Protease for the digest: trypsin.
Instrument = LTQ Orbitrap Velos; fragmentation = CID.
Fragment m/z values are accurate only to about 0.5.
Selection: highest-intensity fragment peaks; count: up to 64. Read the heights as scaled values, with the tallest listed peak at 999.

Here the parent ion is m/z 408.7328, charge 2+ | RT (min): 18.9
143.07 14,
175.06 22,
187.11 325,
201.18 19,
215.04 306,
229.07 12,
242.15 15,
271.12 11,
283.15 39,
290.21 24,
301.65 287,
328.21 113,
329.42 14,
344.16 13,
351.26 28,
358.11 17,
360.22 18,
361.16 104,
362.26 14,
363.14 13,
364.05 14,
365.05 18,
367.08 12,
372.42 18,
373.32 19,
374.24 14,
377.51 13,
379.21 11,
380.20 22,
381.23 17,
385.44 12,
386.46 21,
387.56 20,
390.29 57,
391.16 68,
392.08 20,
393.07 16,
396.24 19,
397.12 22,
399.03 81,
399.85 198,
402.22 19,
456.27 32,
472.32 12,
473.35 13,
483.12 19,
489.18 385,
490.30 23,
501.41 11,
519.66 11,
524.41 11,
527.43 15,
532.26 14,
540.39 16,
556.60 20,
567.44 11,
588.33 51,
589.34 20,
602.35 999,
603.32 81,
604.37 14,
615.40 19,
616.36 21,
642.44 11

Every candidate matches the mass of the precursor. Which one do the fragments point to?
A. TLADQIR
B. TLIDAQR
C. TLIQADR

Option C: TLIQADR.

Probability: 99%
Peak labels: {"y5": 602.35, "y4": 489.18, "a2": 187.11, "b2": 215.04, "y5(2+)": 301.65, "prec-H2O(2+)": 399.85, "b3": 328.21, "y3": 361.16, "y5 M+1": 603.32, "b4": 456.27, "y2": 290.21, "y4 M+1": 490.30, "y1": 175.06, "y3 M+1": 362.26}